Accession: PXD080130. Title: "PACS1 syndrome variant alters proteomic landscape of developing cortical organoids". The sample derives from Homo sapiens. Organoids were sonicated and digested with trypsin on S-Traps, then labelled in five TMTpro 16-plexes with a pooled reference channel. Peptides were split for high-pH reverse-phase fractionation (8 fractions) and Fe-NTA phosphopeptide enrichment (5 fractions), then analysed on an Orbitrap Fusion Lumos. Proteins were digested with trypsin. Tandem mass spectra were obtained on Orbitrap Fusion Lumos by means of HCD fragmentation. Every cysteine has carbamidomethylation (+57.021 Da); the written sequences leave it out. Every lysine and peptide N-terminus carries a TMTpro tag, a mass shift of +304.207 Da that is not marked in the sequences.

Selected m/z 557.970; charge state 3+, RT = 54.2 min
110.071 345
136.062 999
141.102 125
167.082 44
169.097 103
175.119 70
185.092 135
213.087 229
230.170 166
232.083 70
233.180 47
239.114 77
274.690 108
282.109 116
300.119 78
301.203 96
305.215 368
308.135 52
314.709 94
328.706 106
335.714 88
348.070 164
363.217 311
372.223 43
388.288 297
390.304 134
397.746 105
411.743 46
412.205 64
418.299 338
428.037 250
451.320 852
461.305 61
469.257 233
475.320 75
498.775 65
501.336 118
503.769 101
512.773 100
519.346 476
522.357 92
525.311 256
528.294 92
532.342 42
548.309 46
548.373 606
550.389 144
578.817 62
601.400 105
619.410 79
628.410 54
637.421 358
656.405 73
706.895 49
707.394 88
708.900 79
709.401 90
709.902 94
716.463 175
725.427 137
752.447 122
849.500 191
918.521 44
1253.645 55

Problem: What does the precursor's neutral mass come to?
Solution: 1670.888 Da = 3 × (m/z − 1.00728).

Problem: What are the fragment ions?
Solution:
451.32 → y1
519.35 → b2
305.22 → whole tag
637.42 → y3
110.07 → Imm-H
418.30 → b1
363.22 → b4-H3PO4++
525.31 → prec-H3PO4+++
469.26 → b6-H3PO4++
213.09 → int PD
849.50 → y5
550.39 → y2
725.43 → b4-H3PO4
185.09 → int PD-CO
390.30 → a1
752.45 → y4
501.34 → b2-H2O
282.11 → int PDS-H2O
328.71 → b3++
512.77 → b7-H3PO4++
528.29 → y7-H3PO4++
619.41 → y3-H2O
300.12 → int PDS
239.11 → int TH
656.41 → b3
412.21 → b4++
578.82 → y8-H3PO4++
628.41 → a3
411.74 → b5-H3PO4++
918.52 → y6-H3PO4

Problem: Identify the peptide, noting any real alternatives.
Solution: ITHS[Phospho]PDSVK
Confidence in the match: firm, 99%

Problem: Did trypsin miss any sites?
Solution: Zero missed sites.

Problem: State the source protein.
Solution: Probable JmjC domain-containing histone demethylation protein 2C (JMJD1C, Q15652), residues 649 to 657.